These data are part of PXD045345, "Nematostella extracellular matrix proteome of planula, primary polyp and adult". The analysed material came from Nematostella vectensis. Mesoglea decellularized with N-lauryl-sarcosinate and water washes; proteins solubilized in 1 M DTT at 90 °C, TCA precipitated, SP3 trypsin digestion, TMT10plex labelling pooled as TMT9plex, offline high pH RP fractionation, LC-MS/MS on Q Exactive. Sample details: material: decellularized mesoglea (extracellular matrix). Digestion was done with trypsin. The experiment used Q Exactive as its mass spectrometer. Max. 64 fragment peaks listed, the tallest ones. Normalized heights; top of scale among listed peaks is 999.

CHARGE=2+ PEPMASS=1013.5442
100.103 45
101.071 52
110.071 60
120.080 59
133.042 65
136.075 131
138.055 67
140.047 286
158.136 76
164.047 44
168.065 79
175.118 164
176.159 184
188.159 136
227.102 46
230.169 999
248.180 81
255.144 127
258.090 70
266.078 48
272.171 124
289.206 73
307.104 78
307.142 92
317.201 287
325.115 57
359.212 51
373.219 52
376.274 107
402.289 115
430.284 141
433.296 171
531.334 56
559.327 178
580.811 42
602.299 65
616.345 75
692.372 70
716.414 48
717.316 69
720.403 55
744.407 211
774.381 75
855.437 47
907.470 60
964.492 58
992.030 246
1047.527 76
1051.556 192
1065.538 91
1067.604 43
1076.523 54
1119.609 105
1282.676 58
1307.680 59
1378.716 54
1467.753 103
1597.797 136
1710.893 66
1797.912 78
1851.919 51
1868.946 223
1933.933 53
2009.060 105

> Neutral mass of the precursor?
By the relation M = (m/z − 1.00728) × 2, M is 2025.074 Da.

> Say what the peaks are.
y1 (175.118), y2 (272.171), y3 (373.219), y6 (720.403), y10 (1119.609), y11 (1282.676), y13 (1467.753), y15^2+ (855.437), b1 (317.201), b2 (430.284), b3 (559.327), b4 (616.345), b5 (744.407), b6 (907.470), b7 (964.492), b8 (1065.538), y2-NH3 (255.144), b8-H2O (1047.527), a1 (289.206), a2 (402.289), a3 (531.334), a5 (716.414), Q immonium (101.071), Y immonium (136.075), whole tag (230.169)

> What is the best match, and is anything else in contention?
[+229.1629]-SIEGQYGTLQAYITPR
Match probability: 0.99
Alternative assignments: none found